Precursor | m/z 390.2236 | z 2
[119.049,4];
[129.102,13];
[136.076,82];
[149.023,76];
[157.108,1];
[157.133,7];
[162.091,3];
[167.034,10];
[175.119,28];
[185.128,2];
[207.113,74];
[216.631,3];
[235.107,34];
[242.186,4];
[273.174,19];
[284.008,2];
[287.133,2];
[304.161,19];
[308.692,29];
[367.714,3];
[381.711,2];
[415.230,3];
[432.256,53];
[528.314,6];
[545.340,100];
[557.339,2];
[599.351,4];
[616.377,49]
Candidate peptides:
#1 YALKER, firm
PTMs: none; Precursor mass error: -1.4 ppm; Explained intensity: 82%; Neutral mass: 778.433 Da; Residues the ladder does not order: none
Fragment matches: y4 545.340, imm(Y) 136.076, a2 207.113, y3 432.256, y5 616.377, b2 235.107, y5(2+) 308.692, y1 175.119, y4(2+) 273.174, y2 304.161, int(AL-CO) 157.133, y4-NH3 528.314, int(LK) 242.186, y5-NH3 599.351, y3-NH3 415.230, p-NH3(2+) 381.711, int(AL) 185.128, y2-NH3 287.133, y1-H2O 157.108

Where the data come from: The sample was sourced from Homo sapiens. The digest was prepared with trypsin. Precursor fragmentation: HCD.